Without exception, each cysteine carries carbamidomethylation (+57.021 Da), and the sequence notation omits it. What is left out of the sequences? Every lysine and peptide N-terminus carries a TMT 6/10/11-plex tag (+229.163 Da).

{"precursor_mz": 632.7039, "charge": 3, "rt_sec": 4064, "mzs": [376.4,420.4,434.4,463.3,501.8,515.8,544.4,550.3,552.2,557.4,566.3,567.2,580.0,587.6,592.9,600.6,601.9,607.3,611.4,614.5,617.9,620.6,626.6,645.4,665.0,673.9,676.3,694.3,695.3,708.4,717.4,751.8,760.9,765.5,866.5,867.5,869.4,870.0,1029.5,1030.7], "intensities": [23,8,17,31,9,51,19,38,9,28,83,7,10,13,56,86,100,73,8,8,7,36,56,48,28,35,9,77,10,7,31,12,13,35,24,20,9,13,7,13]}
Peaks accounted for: 376.4: y(1) | 463.3: y(2) | 550.3: y(3) | 607.3: y(4) | 694.3: y(5) | 765.5: y(6) | 866.5: y(7) | 1029.5: y(8) | 434.4: b(6)^2 | 1030.7: b(7) | 566.3: b(8)^2 | 601.9: b(9)^2 | 645.4: b(10)^2 | 673.9: b(11)^2 | 717.4: b(12)^2 | 760.9: b(13)^2 | 676.3: y(5)-H2O | 557.4: b(8)-H2O^2 | 592.9: b(9)-H2O^2 | 665.0: b(11)-H2O^2 | 708.4: b(12)-H2O^2 | 751.8: b(13)-H2O^2 | 626.6: prec-H2O^3 | 695.3: y(5)+i
Putative peptide: RPALTVYTASGSSK (confidence 0.99)
Modifications: only the fixed ones
Precursor mass error: +0.9 ppm
Share of listed intensity explained: 73%
Backbone bonds with an ion: 8 of 13
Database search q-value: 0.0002

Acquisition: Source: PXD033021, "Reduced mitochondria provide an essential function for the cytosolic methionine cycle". Sample from Paratrimastix pyriformis. The sample: material: cells; tmt channels: differential centrifugation subcellular fractions (LOPIT). Digestion was done with trypsin. How were the spectra acquired? On Orbitrap Fusion, using CID. Fragment m/z values are accurate only to about 0.5.